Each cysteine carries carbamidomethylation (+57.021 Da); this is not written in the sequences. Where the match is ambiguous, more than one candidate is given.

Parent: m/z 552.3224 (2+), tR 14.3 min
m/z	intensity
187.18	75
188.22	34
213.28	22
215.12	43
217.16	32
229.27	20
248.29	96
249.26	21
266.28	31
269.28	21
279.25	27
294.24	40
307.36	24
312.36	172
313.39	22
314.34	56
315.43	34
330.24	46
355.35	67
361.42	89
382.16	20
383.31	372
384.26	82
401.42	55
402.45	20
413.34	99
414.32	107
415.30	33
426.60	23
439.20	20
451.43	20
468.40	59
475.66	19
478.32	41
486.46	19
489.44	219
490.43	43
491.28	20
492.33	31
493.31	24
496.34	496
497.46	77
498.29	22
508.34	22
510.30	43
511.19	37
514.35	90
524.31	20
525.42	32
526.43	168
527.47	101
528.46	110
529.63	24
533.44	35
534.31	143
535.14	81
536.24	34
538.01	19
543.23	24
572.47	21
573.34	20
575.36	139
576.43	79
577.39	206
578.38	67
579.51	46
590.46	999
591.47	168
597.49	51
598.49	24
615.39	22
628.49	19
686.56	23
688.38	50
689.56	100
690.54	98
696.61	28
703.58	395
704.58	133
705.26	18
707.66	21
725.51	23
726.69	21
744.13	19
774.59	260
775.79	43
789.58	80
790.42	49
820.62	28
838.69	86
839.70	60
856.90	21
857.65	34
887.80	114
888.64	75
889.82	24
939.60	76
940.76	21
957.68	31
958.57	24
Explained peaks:
b2: 217.16
y2: 248.29
b3-H2O: 312.36
b3: 330.24
y3: 361.42
b4-H2O: 383.31
b4-H2O 13C: 384.26
b4: 401.42
b4 13C: 402.45
y4: 489.44
y4 13C: 490.43
b5-H2O: 496.34
b5-H2O 13C: 497.46
b5: 514.35
y5-H2O: 572.47
y5: 590.46
y5 13C: 591.47
b6-H2O: 597.49
b6-H2O 13C: 598.49
b6: 615.39
y6-NH3: 686.56
y6: 703.58
y6 13C: 704.58
b7-H2O: 725.51
y7: 774.59
y7 13C: 775.79
y8: 887.80
y8 13C: 888.64
b9-H2O: 939.60
b9-H2O 13C: 940.76
Proposed peptides:
1) ESLALTQLTK - 0.99
Intensity explained: 56%
Residues whose order the peaks leave open: E1-S2, T9-K10

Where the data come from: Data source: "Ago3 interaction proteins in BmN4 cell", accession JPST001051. The sample was prepared from Bombyx mori. Protease for the digest: trypsin. Note that the data were acquired on LTQ Orbitrap Velos with CID fragmentation. Fragment m/z values are accurate only to about 0.5.